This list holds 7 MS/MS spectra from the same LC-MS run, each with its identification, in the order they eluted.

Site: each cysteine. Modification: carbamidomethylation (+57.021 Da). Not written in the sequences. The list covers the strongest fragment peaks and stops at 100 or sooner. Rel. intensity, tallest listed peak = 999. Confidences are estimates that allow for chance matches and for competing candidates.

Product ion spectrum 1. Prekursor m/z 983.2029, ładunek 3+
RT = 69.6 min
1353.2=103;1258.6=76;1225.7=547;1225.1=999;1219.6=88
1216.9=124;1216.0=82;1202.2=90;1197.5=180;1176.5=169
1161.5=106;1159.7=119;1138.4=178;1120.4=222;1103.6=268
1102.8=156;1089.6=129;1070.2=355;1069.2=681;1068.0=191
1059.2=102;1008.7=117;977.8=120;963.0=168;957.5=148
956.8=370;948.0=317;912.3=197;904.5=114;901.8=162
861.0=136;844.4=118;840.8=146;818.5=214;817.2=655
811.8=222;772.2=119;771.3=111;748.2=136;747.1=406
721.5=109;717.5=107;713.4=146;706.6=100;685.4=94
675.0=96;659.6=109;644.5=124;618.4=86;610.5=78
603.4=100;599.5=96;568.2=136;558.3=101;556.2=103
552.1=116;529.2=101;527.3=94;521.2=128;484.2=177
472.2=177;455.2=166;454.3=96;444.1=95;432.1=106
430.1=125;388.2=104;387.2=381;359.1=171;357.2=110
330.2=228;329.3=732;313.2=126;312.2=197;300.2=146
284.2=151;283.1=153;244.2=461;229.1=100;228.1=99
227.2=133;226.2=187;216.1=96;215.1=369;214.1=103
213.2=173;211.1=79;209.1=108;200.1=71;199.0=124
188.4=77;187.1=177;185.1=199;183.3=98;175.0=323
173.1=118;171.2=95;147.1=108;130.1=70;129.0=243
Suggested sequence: DVDGLPITPKPVQRPHPPIWFGANAPK
Assignment confidence: 0.90
Calculated mass: 2946.5868 Da
Cleavages seen: 8 of 26
Assignments: y1 147.1 | a2 187.1 | b2 215.1 | y2-H2O 226.2 | y2 244.2 | b3-H2O 312.2 | b4 387.2 | b4 iso1 388.2 | y11 2+ 599.5 | y20 3+ 747.1 | y22 3+ or b22 3+ 817.2 | y17 2+ 956.8 | y19 2+ 1069.2 | y11 1197.5 | y22 2+ or b22 2+ 1225.1

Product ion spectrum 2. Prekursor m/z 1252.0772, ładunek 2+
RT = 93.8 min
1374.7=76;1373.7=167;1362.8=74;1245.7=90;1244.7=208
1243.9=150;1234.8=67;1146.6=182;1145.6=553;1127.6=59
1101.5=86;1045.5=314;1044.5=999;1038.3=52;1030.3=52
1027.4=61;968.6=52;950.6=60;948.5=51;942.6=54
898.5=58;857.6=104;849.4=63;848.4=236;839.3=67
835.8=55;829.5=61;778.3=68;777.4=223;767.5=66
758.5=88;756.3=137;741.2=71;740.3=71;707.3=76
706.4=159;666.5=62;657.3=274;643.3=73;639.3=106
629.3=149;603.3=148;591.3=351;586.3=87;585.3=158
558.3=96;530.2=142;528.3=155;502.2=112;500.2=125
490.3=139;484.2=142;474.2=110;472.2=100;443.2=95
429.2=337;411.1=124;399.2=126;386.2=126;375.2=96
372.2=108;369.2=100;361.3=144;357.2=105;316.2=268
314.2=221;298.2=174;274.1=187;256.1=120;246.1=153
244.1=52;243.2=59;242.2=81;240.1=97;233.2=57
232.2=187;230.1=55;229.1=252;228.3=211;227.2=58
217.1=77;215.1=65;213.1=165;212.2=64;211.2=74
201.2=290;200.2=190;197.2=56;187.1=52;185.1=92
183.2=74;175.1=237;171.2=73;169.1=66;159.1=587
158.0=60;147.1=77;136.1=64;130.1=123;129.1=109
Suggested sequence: DLSWTPDTDVEVTPVAADTEEGR
Assignment confidence: 0.99
Calculated mass: 2502.1398 Da
Cleavages seen: 16 of 22
Assignments: y1-NH3 158.0 | Imm-W 159.1 | y1 175.1 | a2 201.2 | b2-H2O 211.2 | y2-NH3 215.1 | b2 229.1 | y2 232.2 | b3-H2O 298.2 | b3 316.2 | y3 361.3 | y4-H2O 472.2 | a4 474.2 | b4-H2O 484.2 | y4 490.3 | b4 502.2 | b5-H2O 585.3 | y5 591.3 | b5 603.3 | y6 706.4 | y6 iso1 707.3 | y7 777.4 | y7 iso1 778.3 | y8 848.4 | y8 iso1 849.4 | b8-H2O 898.5 | y10-NH3 1027.4 | y10 1044.5 | y10 iso1 1045.5 | y11-H2O 1127.6 | y11 1145.6 | y11 iso1 1146.6 | y12 1244.7 | y12 iso1 1245.7 | y13 1373.7 | y13 iso1 1374.7

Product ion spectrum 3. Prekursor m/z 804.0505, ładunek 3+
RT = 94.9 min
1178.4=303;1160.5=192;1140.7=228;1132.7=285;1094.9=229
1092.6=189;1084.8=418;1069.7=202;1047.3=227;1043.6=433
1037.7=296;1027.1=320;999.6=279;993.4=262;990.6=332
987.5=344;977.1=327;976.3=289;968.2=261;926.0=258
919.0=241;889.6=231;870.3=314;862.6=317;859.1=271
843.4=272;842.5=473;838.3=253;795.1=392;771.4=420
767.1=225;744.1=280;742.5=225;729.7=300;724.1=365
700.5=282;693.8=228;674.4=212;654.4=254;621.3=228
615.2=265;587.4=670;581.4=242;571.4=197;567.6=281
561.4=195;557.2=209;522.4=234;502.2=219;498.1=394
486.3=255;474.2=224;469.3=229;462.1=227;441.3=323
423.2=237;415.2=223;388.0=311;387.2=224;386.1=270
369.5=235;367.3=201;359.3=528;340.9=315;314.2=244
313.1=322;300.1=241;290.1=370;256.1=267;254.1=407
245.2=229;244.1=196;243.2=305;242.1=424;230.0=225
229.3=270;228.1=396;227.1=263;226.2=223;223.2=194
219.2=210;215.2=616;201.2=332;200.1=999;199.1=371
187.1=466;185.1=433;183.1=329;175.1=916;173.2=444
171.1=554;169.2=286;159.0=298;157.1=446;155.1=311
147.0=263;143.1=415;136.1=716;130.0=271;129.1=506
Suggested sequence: IEDTDAARDSDESYAAILDALR
Assignment confidence: 0.99
Calculated mass: 2409.1296 Da
Cleavages seen: 13 of 21
Assignments: Imm-Y 136.1 | y1-H2O 157.1 | y1 175.1 | a2 215.2 | y3 359.3 | y4 474.2 | y5 587.4 | y6 700.5 | y7 771.4 | y8 842.5 | y8 iso1 843.4 | y17 2+ 919.0 | y18 2+ 976.3 | b9 987.5 | y19 2+ 1027.1 | y20 2+ 1084.8 | y10 1092.6

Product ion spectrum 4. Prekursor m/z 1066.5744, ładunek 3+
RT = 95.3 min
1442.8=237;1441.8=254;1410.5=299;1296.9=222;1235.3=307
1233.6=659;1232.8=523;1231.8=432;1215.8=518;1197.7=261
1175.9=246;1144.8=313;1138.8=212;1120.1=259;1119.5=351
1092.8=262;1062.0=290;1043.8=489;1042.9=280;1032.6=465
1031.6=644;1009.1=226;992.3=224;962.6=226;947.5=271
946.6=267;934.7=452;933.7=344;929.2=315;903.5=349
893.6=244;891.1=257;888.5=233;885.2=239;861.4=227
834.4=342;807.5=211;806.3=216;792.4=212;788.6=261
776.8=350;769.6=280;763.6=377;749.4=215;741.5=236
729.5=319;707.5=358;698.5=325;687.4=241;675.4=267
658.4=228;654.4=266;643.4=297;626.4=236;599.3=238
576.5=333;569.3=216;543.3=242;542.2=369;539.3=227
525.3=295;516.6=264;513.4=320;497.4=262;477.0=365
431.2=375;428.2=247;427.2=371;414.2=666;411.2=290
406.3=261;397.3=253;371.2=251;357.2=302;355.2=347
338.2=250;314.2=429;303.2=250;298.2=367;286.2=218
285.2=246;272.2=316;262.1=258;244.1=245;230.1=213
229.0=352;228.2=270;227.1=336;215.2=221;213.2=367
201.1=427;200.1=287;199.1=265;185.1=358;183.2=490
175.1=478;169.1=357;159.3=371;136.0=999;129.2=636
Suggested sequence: KATLVVDNTTATPMGQQPLSLGADLVVASATK
Assignment confidence: 0.99
Calculated mass: 3196.7013 Da
Cleavages seen: 15 of 31
Assignments: y1-H2O 129.2 | b2 200.1 | y7 2+ 338.2 | b4-NH3 397.3 | y4 406.3 | b4 414.2 | b5 513.4 | y11 2+ 516.6 | y6 576.5 | y7-NH3 658.4 | y7 675.4 | y8 788.6 | y9 903.5 | y20 2+ 992.3 | y11 1031.6 | y11 iso1 1032.6 | y21 2+ 1042.9 | b10 1043.8 | y12 1144.8 | b12-H2O 1197.7 | b12 1215.8 | y13 1231.8 | y15 1441.8 | y15 iso1 1442.8

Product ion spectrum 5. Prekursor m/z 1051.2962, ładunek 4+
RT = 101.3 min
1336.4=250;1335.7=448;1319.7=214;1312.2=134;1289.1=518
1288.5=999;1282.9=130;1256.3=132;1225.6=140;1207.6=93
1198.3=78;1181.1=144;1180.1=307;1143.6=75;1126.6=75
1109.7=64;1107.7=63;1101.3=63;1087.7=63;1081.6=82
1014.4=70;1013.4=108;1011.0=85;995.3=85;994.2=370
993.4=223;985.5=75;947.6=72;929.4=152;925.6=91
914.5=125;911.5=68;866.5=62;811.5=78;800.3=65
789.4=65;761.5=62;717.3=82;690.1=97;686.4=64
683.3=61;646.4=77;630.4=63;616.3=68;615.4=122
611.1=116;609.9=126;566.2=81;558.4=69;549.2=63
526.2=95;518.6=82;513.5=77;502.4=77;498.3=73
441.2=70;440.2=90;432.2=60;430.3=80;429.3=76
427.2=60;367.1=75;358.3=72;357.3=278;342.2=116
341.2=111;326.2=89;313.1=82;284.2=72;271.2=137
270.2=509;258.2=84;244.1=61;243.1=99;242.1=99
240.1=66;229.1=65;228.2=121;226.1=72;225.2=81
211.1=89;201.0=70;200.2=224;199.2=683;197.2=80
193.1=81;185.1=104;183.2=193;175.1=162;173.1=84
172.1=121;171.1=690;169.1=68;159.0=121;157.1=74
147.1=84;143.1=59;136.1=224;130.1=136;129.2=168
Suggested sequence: VVAAPLDVTRPEQVTAAAQLADERFGGVDVLVNNAGYGYR
Assignment confidence: 0.90
Calculated mass: 4201.1556 Da
Cleavages seen: 14 of 39
Assignments: Imm-Y 136.1 | y1-H2O 157.1 | a2 171.1 | y1 175.1 | b2 199.2 | a3 242.1 | b3 270.2 | b4 341.2 | y4 558.4 | y5 615.4 | y6 686.4 | y7 800.3 | b9 866.5 | y8 914.5 | b29 3+ or y18 2+ 993.4 | y9 1013.4 | y9 iso1 1014.4 | y10 1126.6 | y11 1225.6 | y36 3+ 1288.5 | b38 3+ 1289.1 | y38 3+ 1335.7

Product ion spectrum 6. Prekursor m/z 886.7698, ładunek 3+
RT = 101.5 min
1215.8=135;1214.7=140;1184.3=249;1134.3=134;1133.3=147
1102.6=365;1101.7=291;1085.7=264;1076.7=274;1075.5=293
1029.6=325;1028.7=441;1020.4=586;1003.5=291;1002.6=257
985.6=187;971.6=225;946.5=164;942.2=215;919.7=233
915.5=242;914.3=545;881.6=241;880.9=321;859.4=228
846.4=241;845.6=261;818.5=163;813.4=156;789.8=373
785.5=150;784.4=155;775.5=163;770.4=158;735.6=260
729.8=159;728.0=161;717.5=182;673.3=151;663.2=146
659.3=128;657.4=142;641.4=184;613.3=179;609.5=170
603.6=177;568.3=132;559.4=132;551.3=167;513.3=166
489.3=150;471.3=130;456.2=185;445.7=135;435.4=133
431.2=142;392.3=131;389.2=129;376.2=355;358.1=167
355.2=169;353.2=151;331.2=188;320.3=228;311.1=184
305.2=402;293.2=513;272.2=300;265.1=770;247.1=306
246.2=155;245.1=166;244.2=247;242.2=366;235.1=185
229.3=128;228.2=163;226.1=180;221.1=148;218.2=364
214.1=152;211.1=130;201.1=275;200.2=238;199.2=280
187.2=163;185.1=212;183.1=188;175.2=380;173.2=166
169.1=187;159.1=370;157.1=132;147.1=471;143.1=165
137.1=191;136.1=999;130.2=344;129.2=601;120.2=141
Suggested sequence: EYYFNDHGAQIDRFVNSLIASAK
Assignment confidence: 0.99
Calculated mass: 2657.2874 Da
Cleavages seen: 14 of 22
Assignments: Imm-F 120.2 | y1-H2O 129.2 | Imm-Y 136.1 | y1 147.1 | y2-NH3 201.1 | y2 218.2 | a2 265.1 | b2 293.2 | y3 305.2 | y4 376.2 | b3 456.2 | y5-H2O 471.3 | y5 489.3 | y11 2+ 603.6 | y13 2+ 717.5 | y21 3+ 789.8 | y16 2+ 845.6 | parent-H2O 3+ 880.9 | y17 2+ 914.3 | y18 2+ 971.6 | b16 2+ 985.6 | y19 2+ 1028.7 | b18 2+ 1085.7 | b19-H2O 2+ 1133.3

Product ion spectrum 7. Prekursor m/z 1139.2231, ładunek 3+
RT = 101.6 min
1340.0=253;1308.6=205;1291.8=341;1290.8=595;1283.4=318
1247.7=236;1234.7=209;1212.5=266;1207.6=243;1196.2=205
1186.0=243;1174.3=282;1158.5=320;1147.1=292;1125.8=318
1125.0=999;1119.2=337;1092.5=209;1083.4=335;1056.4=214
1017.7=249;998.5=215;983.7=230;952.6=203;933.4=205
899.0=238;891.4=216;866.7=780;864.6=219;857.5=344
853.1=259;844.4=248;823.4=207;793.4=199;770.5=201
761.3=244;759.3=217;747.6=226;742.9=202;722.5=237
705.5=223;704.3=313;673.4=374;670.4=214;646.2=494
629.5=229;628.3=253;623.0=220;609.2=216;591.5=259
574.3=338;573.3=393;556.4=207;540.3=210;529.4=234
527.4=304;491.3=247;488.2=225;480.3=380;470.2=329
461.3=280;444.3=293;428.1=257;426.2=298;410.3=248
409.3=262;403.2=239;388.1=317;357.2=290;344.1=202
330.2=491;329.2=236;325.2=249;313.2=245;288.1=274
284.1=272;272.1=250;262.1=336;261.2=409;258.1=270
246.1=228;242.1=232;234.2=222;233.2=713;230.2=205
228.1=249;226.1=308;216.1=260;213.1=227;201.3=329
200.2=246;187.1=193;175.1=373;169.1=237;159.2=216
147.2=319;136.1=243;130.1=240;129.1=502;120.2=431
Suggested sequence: FLSQNMMAAEQFTGQPGSTVPLKETIEAFDK
Assignment confidence: 0.90
Calculated mass: 3414.6476 Da
Cleavages seen: 13 of 30
Assignments: Imm-F 120.2 | y1-H2O 129.1 | y1 147.2 | a2 233.2 | b2 261.2 | b3-H2O 330.2 | y3 409.3 | y4 480.3 | b5-NH3 573.3 | y5 609.2 | y19 3+ 673.4 | y6 or y20 3+ 722.5 | y7 823.4 | y16 2+ 866.7 | b16 2+ 891.4 | y8 952.6 | y20 2+ 1083.4 | y21 2+ 1147.1 | y11 1290.8 | y11 iso1 1291.8

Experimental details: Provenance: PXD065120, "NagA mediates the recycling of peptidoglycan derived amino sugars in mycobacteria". The sample was sourced from Mycolicibacterium smegmatis. The sample: material: whole cells; medium: Middlebrook 7H9; time: mid-exponential phase (OD600 0.8); genotype: wild type. Digestion enzyme: trypsin. Spectrometer: Orbitrap Fusion. MS2 resolution: low (0.5 m/z tolerance).